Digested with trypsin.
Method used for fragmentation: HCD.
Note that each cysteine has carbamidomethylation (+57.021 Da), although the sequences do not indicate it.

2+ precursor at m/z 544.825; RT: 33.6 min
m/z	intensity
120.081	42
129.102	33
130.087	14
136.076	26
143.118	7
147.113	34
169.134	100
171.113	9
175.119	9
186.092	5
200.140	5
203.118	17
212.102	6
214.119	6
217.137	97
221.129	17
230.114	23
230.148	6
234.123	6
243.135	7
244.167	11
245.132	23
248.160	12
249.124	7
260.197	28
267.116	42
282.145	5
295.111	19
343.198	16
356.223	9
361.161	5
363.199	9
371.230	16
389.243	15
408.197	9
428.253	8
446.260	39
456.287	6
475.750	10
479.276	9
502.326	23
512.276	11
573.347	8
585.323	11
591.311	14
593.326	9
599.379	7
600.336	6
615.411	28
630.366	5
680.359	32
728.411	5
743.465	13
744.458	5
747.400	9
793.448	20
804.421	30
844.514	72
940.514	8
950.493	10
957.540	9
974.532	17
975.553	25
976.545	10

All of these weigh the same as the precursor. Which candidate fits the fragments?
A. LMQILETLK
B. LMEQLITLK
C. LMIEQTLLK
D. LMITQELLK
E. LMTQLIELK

Result: E, LMTQLIELK.

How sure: firm
Explained peaks:
mz,ion
147.11,y1
260.20,y2
389.24,y3
502.33,y4
615.41,y5
743.47,y6
844.51,y7
975.55,y8
245.13,b2
129.10,y1-H2O
130.09,y1-NH3
371.23,y3-H2O
957.54,y8-H2O
479.28,y8-H2O²⁺
217.14,a2
343.20,TQL internal
Looks chimeric with: M(ox)FLSFPTTK [z=2] - y2 248.16, b2 295.11, b3 408.20, y4 446.26, y5 593.33, y6 680.36, y7 793.45, y8 940.51